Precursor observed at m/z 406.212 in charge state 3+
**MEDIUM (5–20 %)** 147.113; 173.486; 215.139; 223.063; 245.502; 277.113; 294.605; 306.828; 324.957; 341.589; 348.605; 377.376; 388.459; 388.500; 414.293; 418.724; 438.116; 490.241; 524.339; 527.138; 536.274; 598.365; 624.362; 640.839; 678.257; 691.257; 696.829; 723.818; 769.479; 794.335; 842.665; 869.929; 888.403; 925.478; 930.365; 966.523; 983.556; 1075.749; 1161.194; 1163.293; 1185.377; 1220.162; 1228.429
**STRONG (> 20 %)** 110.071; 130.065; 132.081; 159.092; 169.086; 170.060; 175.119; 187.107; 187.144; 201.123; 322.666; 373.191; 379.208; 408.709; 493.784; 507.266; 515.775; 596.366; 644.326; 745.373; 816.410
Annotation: H immonium 110.07; W immonium 159.09; y1 175.12; y5^2 322.67; y6^2 373.19; y3 379.21; y7^2 408.71; y4-NH3 490.24; y4 507.27; y9^2 515.78; y5 644.33; y6 745.37; y7 816.41
Peptide: WTLATHQFGR
P(correct): 0.99
Modified residues: none; Formula: C56H81N17O14; Matched intensity: 32%; Backbone bonds with an ion: 7 of 9; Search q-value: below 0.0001; From protein: Coenzyme Q-binding protein COQ10 START domain-containing protein (CHLRE_14g616250v5, A0A2K3CXL6)

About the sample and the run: The sample was sourced from Chlamydomonas reinhardtii. Sample details: material: soluble secretome of mating gametes; extract: SDS-PAGE gel slice, tryptic digest. Cleaved with trypsin. The experiment used Orbitrap Fusion as its mass spectrometer.